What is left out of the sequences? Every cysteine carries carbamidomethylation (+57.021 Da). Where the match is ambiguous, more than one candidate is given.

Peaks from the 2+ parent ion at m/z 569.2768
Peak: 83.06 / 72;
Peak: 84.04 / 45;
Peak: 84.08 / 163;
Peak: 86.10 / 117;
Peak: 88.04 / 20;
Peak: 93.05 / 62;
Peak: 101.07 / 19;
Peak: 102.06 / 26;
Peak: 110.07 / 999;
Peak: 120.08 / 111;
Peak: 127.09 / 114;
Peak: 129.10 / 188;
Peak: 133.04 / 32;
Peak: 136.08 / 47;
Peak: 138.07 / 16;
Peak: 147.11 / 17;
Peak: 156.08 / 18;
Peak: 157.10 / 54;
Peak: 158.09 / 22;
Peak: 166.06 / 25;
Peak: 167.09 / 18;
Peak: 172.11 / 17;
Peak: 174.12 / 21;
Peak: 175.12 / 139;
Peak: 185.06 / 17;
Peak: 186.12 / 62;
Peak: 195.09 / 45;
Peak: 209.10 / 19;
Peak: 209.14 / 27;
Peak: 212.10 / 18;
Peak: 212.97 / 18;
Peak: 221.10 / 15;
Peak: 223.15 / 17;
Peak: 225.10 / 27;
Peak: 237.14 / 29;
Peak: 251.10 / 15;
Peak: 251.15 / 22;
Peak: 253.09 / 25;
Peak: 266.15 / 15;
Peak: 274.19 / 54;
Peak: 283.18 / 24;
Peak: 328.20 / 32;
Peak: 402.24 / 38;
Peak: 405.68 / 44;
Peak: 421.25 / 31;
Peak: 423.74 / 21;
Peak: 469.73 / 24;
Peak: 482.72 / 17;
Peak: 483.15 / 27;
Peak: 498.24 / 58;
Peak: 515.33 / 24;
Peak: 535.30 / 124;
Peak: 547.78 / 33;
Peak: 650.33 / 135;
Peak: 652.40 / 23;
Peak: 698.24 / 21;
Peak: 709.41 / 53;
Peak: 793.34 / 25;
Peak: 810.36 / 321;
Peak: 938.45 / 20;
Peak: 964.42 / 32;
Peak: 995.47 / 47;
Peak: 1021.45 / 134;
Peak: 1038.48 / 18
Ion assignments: nothing assigned
Candidate peptides: unidentified
Neutral mass: 1136.539 Da

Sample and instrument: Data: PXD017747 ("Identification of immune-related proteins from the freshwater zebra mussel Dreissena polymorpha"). The sample analysed here came from Dreissena polymorpha. Protein cleavage by trypsin. Instrument used: Q Exactive HF.